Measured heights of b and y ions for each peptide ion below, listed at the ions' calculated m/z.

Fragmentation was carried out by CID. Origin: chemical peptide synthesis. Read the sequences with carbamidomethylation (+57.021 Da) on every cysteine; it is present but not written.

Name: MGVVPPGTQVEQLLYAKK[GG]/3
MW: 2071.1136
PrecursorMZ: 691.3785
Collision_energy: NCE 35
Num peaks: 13
261.16 1 y1+
288.14 20 b3+
387.21 17 b4+
389.25 2 y2+
460.29 2 y3+
484.26 1 b5+
623.35 8 y4+
736.44 3 y5+
794.94 5 y13++
843.46 100 y14++
893.00 15 y15++
942.53 2 y16++
971.04 11 y17++

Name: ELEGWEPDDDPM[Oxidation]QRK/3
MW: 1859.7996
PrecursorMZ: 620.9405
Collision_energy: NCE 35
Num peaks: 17
216.14 2 y3++
243.13 3 b2+
338.18 15 y5++
372.18 2 b3+
395.70 12 y6++
431.27 1 y3+
453.21 7 y7++
510.72 4 y8++
559.25 98 y9++
578.31 2 y4+
615.28 26 b5+
675.36 26 y5+
716.81 36 y11++
744.32 1 b6+
745.32 100 y12++
790.39 3 y6+
809.84 46 y13++

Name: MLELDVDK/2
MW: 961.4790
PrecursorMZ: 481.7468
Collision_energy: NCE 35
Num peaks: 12
245.13 26 b2+
262.14 2 y2+
361.21 4 y3+
374.17 9 b3+
416.23 2 y7++
476.24 5 y4+
589.32 18 y5+
602.29 3 b5+
701.35 3 b6+
718.36 100 y6+
816.38 2 b7+
831.45 21 y7+

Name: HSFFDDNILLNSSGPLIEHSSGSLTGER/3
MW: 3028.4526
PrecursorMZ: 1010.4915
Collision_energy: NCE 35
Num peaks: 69
360.19 1 y7++
361.18 1 y3+
372.17 5 b3+
403.70 2 y8++
432.17 2 b7++
447.22 1 y9++
462.23 5 y4+
488.71 2 b8++
515.75 8 y10++
519.24 2 b4+
545.25 4 b9++
575.31 4 y5+
580.27 5 y11++
601.80 3 b10++
634.26 9 b5+
636.81 7 y12++
658.82 2 b11++
662.35 5 y6+
693.35 6 y13++
702.33 3 b12++
719.37 9 y7+
741.88 23 y14++
749.29 11 b6+
770.39 17 y15++
774.36 4 b14++
806.40 22 y8+
813.91 15 y16++
822.89 9 b15++
857.42 24 y17++
863.33 15 b7+
879.43 12 b16++
893.43 35 y9+
914.45 36 y18++
935.97 21 b17++
970.99 37 y19++
976.42 36 b8+
1000.49 4 b18++
1027.53 27 y20++
1030.49 36 y10+
1069.02 12 b19++
1084.07 8 y21++
1089.50 33 b9+
1112.54 16 b20++
1141.09 57 y22++
1156.05 13 b21++
1159.53 61 y11+
1184.56 20 b22++
1198.61 47 y23++
1202.58 24 b10+
1228.08 9 b23++
1256.12 15 y24++
1272.62 22 y12+
1284.62 8 b24++
1316.63 13 b11+
1329.65 54 y25++
1335.15 7 b25++
1385.70 12 y13+
1403.66 100 b12+
1428.18 11 b27++
1446.70 55 y27++
1482.75 16 y14+
1490.69 5 b13+
1539.78 15 y15+
1547.71 5 b14+
1626.81 4 y16+
1713.84 5 y17+
1757.85 4 b16+
1827.88 4 y18+
1870.93 2 b17+

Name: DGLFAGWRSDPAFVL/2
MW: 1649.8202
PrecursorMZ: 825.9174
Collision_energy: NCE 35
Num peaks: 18
504.25 2 b5+
546.33 8 y5+
637.30 5 b12++
661.36 1 y6+
683.35 2 y12++
710.84 63 b13++
747.35 3 b7+
748.39 2 y7+
760.37 100 b14++
903.45 4 b8+
904.49 5 y8+
990.48 4 b9+
1090.57 2 y9+
1105.51 14 b10+
1147.59 6 y10+
1218.63 3 y11+
1273.60 5 b12+
1420.66 8 b13+

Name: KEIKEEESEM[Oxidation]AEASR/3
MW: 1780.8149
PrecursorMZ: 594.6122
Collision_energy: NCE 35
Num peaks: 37
175.12 2 y1+
258.14 4 b2+
262.15 7 y2+
333.19 29 y3+
340.66 12 y6++
371.23 16 b3+
379.21 1 b6++
405.18 2 y7++
443.73 10 b7++
448.69 6 y8++
462.23 45 y4+
487.25 5 b8++
499.32 7 b4+
513.21 1 y9++
533.27 73 y5+
551.77 13 b9++
577.74 8 y10++
625.28 8 b10++
628.37 6 b5+
642.26 2 y11++
660.80 12 b11++
680.30 49 y6+
706.30 19 y12++
725.32 12 b12++
757.41 5 b6+
760.84 5 b13++
762.85 46 y13++
804.36 2 b14++
809.35 18 y7+
827.37 100 y14++
886.45 11 b7+
896.38 14 y8+
973.48 6 b8+
1025.42 4 y9+
1102.53 6 b9+
1154.46 2 y10+
1283.51 2 y11+

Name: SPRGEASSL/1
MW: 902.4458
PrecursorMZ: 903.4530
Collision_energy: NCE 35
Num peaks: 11
306.17 4 y3+
341.19 13 b3+
377.20 1 y4+
398.21 5 b4+
527.26 43 b5+
563.27 11 y6+
598.29 6 b6+
685.33 9 b7+
719.37 100 y7+
772.36 25 b8+
816.42 10 y8+

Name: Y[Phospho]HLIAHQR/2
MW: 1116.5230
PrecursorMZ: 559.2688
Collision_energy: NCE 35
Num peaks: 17
175.12 5 y1+
303.18 13 y2+
304.14 2 b4++
381.10 100 b2+
408.18 1 b6++
437.75 19 y7++
440.24 30 y3+
472.21 2 b7++
494.18 63 b3+
511.27 93 y4+
607.26 48 b4+
624.36 82 y5+
678.30 22 b5+
737.44 80 y6+
815.36 14 b6+
874.50 2 y7+
943.42 10 b7+

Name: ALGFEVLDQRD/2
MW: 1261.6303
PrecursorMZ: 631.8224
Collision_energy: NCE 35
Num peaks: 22
185.13 3 b2+
242.15 6 b3+
290.15 9 y2+
373.20 1 y6++
389.22 9 b4+
418.20 41 y3+
437.72 3 y7++
511.25 8 y8++
518.26 21 b5+
533.23 80 y4+
539.76 18 y9++
565.30 100 b10++
596.30 15 y10++
617.33 54 b6+
646.32 61 y5+
730.41 45 b7+
745.38 51 y6+
845.44 20 b8+
874.43 57 y7+
973.50 11 b9+
1021.49 6 y8+
1078.52 35 y9+

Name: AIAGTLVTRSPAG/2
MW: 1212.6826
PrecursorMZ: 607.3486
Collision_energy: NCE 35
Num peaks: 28
185.13 5 b2+
244.13 36 y3+
256.17 11 b3+
313.19 6 b4+
331.16 48 y4+
344.19 3 y7++
400.73 8 y8++
414.23 19 b5+
442.27 20 b9++
451.26 9 y9++
485.79 12 b10++
487.26 56 y5+
515.29 48 y11++
527.32 72 b6+
534.31 34 b11++
569.83 67 b12++
571.83 62 y12++
588.31 83 y6+
626.39 20 b7+
687.38 86 y7+
727.43 36 b8+
800.46 42 y8+
883.54 92 b9+
901.51 31 y9+
958.53 12 y10+
970.57 100 b10+
1029.57 12 y11+
1067.62 3 b11+

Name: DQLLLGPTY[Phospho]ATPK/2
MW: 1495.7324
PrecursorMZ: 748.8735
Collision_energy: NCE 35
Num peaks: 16
244.17 8 y2+
345.21 2 y3+
357.18 16 b3+
470.26 22 b4+
570.79 1 y10++
583.34 40 b5+
627.33 10 y11++
640.37 13 b6+
691.36 1 y12++
857.38 24 y7+
914.40 100 y8+
1027.49 34 y9+
1081.50 1 b9+
1140.57 14 y10+
1152.53 2 b10+
1253.65 7 y11+

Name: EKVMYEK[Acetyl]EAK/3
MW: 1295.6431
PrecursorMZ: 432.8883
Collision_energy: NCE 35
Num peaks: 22
129.58 6 b2++
147.11 10 y1+
174.10 1 y3++
218.15 17 y2+
259.15 17 y4++
323.67 21 y5++
326.16 1 b5++
347.19 24 y3+
357.21 2 b3+
390.68 2 b6++
405.21 50 y6++
470.73 83 y7++
475.74 1 b7++
488.25 1 b4+
517.30 100 y4+
520.26 8 y8++
540.26 5 b8++
575.78 2 b9++
584.31 2 y9++
646.34 42 y5+
780.36 2 b6+
809.40 11 y6+

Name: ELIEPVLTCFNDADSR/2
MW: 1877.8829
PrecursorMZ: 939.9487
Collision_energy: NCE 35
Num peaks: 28
356.22 3 b3+
377.18 2 y3+
448.22 4 y4+
485.26 12 b4+
563.24 5 y5+
599.76 2 y10++
677.28 9 y6+
681.38 10 b6+
697.82 64 y12++
762.34 21 y13++
794.47 18 b7+
818.89 10 y14++
824.35 13 y7+
875.43 4 y15++
895.51 12 b8+
984.38 35 y8+
1055.54 6 b9+
1085.43 59 y9+
1198.52 38 y10+
1202.61 4 b10+
1297.58 4 y11+
1316.66 3 b11+
1394.64 100 y12+
1431.68 3 b12+
1502.72 2 b13+
1523.68 17 y13+
1617.75 4 b14+
1636.76 1 y14+

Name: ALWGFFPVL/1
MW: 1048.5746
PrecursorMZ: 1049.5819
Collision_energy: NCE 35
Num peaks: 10
328.22 4 y3+
428.23 1 b4+
475.29 15 y4+
575.30 10 b5+
622.36 2 y5+
679.38 3 y6+
722.37 100 b6+
819.42 5 b7+
865.46 15 y7+
918.49 33 b8+